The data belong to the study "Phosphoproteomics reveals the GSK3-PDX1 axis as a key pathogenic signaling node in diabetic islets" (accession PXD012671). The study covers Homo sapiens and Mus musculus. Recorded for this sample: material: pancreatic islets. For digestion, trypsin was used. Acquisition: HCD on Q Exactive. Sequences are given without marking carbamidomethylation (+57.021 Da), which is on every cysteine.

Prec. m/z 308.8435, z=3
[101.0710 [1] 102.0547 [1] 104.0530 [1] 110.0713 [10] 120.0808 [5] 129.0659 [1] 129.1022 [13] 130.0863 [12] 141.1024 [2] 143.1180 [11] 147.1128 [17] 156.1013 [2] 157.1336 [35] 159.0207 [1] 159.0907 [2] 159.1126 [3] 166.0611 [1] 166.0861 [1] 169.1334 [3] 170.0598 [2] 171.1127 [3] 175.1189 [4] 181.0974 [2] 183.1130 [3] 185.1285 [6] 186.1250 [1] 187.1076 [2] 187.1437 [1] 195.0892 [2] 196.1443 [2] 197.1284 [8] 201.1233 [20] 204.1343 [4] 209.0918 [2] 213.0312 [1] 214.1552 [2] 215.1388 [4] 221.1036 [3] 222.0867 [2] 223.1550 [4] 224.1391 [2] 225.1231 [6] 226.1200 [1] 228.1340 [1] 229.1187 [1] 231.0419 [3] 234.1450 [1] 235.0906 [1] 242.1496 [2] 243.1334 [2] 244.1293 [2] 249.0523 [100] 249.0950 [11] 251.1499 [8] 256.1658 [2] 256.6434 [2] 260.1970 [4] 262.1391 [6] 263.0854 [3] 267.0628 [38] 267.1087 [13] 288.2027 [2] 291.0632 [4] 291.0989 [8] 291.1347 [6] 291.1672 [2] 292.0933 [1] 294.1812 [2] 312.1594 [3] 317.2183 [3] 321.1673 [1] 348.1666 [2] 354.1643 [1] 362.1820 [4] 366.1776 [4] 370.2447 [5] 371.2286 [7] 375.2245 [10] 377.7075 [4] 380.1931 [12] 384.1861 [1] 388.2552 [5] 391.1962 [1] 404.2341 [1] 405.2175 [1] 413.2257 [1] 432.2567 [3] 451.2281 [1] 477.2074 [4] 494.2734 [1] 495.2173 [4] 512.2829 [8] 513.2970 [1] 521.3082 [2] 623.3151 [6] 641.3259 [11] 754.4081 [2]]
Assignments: 147.1128 [y1 +K], 262.1391 [y2 +D], 375.2245 [y3 +L], 512.2829 [y4 +H], 256.6434 [y4^2], 641.3259 [y5 +E], 321.1673 [y5^2], 754.4081 [y6 +I], 377.7075 [y6^2], 413.2257 [y7^2 +A], 171.1127 [b2 +VA], 129.1022 [y1-H2O], 130.0863 [y1-NH3], 244.1293 [y2-H2O], 494.2734 [y4-H2O], 623.3151 [y5-H2O], 312.1594 [y5-H2O^2], 143.1180 [a2], 362.1820 [internal IEH-H2O], 366.1776 [internal HLD], 380.1931 [internal IEH], 451.2281 [internal AIEH], 495.2173 [internal EHLD], 102.0547 [imm. E], 110.0713 [imm. H]
Call: VAIEHLDK
Posterior probability: 0.99
Not ruled out: none close
Chemical formula: C41H69N11O13
Monoisotopic mass: 923.5076 Da
From protein: T-complex protein 1 subunit epsilon (CCT5, P48643)
Residues: 143-150
Protein's organism: Homo sapiens
Observed mass: 923.509 Da
Order taken from the database: none